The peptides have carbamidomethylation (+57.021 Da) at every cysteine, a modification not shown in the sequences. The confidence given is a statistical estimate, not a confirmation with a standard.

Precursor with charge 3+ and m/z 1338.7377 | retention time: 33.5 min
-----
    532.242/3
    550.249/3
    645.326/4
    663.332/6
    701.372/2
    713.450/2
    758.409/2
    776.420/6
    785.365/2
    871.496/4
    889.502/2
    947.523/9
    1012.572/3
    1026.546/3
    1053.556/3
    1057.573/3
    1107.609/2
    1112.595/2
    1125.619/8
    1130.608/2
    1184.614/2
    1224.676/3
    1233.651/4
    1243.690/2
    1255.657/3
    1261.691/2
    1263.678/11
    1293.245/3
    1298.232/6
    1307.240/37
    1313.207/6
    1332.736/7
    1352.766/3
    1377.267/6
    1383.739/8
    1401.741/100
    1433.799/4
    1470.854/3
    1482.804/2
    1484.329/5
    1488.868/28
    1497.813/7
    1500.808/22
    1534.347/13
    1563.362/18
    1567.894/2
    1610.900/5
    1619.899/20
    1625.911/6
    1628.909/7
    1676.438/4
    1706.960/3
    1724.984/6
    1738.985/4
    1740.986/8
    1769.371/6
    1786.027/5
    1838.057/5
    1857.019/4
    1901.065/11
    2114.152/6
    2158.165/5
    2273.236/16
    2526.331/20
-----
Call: ISYIDAILGTTLKVPTVDGTVDLKVPAGTQPSTTLVMAK (confidence 90%)
PTMs: none | Calculated mass: 4013.2010 Da | Bond coverage: 17 of 38 | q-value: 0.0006 | Order not shown by the fragments: I1-A6, G9-T10, P15-V17, G19-V21, P26-A27, G28-Q30, P31-K39
Identified fragments:
-----
    532.242/3 "none"
    550.249/3 "none"
    645.326/4 "b6-18"
    663.332/6 "b6"
    701.372/2 "y14(2+)"
    713.450/2 "none"
    758.409/2 "b7-18"
    776.420/6 "b7"
    785.365/2 "none"
    871.496/4 "y17(2+)"
    889.502/2 "b8"
    947.523/9 "y9"
    1012.572/3 "none"
    1026.546/3 "none"
    1053.556/3 "none"
    1057.573/3 "y21(2+)"
    1107.609/2 "none"
    1112.595/2 "none"
    1125.619/8 "none"
    1130.608/2 "b11-18"
    1184.614/2 "none"
    1224.676/3 "none"
    1233.651/4 "y12"
    1243.690/2 "b12-18"
    1255.657/3 "none"
    1261.691/2 "b12"
    1263.678/11 "y25(2+)"
    1293.245/3 "none"
    1298.232/6 "b25-18(2+)"
    1307.240/37 "b25(2+)"
    1313.207/6 "y26(2+)"
    1332.736/7 "precursor-18(3+)"
    1352.766/3 "none"
    1377.267/6 "y27(2+)"
    1383.739/8 "y14-18"
    1401.741/100 "y14"
    1433.799/4 "y28(2+)"
    1470.854/3 "b14-18"
    1482.804/2 "y15-18"
    1484.329/5 "y29(2+)"
    1488.868/28 "b14"
    1497.813/7 "none"
    1500.808/22 "y15"
    1534.347/13 "b30(2+)"
    1563.362/18 "y31(2+)"
    1567.894/2 "b15-18"
    1610.900/5 "y16-18"
    1619.899/20 "y32(2+)"
    1625.911/6 "none"
    1628.909/7 "y16"
    1676.438/4 "y33(2+)"
    1706.960/3 "none"
    1724.984/6 "y17-17"
    1738.985/4 "none"
    1740.986/8 "none"
    1769.371/6 "none"
    1786.027/5 "b17"
    1838.057/5 "none"
    1857.019/4 "y18"
    1901.065/11 "b18"
    2114.152/6 "y21"
    2158.165/5 "none"
    2273.236/16 "b22"
    2526.331/20 "y25"
-----

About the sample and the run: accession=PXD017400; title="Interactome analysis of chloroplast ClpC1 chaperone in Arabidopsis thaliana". Sample organism: Arabidopsis thaliana. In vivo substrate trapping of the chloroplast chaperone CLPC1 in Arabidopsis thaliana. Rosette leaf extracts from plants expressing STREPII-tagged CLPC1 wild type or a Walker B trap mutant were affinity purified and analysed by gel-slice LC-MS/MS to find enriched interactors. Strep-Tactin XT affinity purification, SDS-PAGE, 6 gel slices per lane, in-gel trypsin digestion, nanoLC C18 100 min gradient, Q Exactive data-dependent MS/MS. Experimental condition: material: rosette leaf, StrepTactin affinity eluate. Protein cleavage by trypsin. The instrument in this experiment was Q Exactive.